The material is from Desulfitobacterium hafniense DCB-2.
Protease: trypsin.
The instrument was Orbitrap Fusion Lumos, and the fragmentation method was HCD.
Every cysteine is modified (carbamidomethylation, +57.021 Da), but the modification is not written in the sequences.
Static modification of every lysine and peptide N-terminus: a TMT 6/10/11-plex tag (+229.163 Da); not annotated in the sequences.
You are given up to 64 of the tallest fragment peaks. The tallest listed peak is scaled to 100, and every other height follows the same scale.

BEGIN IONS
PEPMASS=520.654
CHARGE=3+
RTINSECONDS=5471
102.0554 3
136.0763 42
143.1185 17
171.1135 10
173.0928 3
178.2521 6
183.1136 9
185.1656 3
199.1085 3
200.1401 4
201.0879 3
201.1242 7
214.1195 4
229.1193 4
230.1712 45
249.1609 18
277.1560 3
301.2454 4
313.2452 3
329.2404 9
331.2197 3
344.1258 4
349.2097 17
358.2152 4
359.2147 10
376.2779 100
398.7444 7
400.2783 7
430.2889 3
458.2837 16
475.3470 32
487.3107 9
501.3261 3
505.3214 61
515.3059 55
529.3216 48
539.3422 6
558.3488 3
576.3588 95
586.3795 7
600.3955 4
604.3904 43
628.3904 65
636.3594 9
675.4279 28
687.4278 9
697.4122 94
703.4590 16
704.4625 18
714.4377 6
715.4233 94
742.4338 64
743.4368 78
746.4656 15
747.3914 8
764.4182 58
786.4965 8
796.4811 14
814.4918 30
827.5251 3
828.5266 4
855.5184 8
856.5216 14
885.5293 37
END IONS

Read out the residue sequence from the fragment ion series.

The neutral mass is 1558.940 Da for the 3+ precursor at m/z 520.654.

Start at 19.018 (water plus a proton) and follow the y series from the C-terminus:
y1 376.2779: +357.2601 = K(+229.16)
y2 505.3214: +129.0435 = E
y3 576.3588: +71.0374 = A
y4 675.4279: +99.0691 = V
y5 746.4656: +71.0377 = A
Gap from the last y ion to MH+: 813.48 = a gap of unknown composition

The b ions, taken from the N-terminus, build up from a proton (1.007):
b1 329.2404: +328.2331 = V with the terminal +229.16
b2 400.2783: +71.0379 = A
b3 515.3059: +115.0276 = D
b4 628.3904: +113.0845 = L/I
b5 715.4233: +87.0329 = S
b6 814.4918: +99.0685 = V
b7 885.5293: +71.0375 = A

We match the spectrum to VADLSVAVAEK, calculated mass 1558.934 Da. Telling L from I takes more than these masses.

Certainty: confident
Interpreted peaks:
ion	m/z
imm. E	102.06
VA-CO internal	143.12
VA internal	171.11
AE-CO internal	173.09
LS-H2O internal	183.11
AE internal	201.09
LS internal	201.12
DL internal	229.12
intact tag	230.17
a1	301.25
b1	329.24
y1	376.28
b2	400.28
a3	487.31
y2	505.32
b3	515.31
y3-H2O	558.35
y3	576.36
a4	600.40
b4	628.39
y4	675.43
a5	687.43
b5-H2O	697.41
b5	715.42
y5	746.47
a6	786.50
b6-H2O	796.48
b6	814.49
y6-H2O	827.53
b7	885.53